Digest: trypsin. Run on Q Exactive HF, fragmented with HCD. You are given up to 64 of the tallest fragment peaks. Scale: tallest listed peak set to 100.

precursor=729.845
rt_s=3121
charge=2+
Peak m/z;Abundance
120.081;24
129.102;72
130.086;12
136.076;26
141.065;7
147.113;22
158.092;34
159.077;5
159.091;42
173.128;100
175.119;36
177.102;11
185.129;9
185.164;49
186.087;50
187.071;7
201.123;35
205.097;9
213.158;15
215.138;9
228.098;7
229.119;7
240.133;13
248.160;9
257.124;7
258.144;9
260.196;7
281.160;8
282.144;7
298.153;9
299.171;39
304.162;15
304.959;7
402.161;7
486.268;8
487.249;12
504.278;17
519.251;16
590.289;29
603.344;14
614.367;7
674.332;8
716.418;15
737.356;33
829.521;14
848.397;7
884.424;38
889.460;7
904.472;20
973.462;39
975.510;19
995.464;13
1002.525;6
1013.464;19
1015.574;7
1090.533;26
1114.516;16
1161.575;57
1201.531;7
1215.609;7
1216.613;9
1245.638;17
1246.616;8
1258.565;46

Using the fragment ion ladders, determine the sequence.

Neutral precursor mass: 1457.675 Da, from m/z 729.845 at charge 2+.

Start at 19.018 (water plus a proton) and follow the y series from the C-terminus:
y1 175.119: +156.101 = R
y2 304.162: +129.043 = E
y4 519.251: +215.089 = a mass that would fit N + T, or Q + S
y5 590.289: +71.038 = A
y6 737.356: +147.067 = F
y7 884.424: +147.068 = F
y8 1013.464: +129.040 = E
y9 1114.516: +101.052 = T
y11 1258.565: +144.049 = a mass that would fit G + S
Delta (MH+ - last y): 200.12 = a mass that would fit L/I + S, or T + V

Starting from a proton (1.007), the b series reads from the N-terminus:
b2 201.123: +200.116 = a mass that would fit L/I + S, or T + V
b3 258.144: +57.021 = G

Between the cleavages of b 258.144 and y 1114.516, by the precursor mass: 87.03 = S

Reading, N- to C-terminus: [gap 200.116]GSTEFFA[gap 215.089]ER (unresolved stretches are given as masses).

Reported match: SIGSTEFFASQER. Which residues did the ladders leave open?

SI accounts for the 200.116 gap (calc. 200.116).
SQ accounts for the 215.089 gap (calc. 215.091).
Whole peptide: calculated 1457.679 Da, measured 1457.675.

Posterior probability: 99%
Fragment annotation: y1 (175.119) | y2 (304.162) | y4 (519.251) | y5 (590.289) | y6 (737.356) | y7 (884.424) | y8 (1013.464) | y9 (1114.516) | y11 (1258.565) | b2 (201.123) | b3 (258.144) | y1-NH3 (158.092) | y8-H2O (995.464) | b3-H2O (240.133) | a2 (173.128) | F immonium (120.081)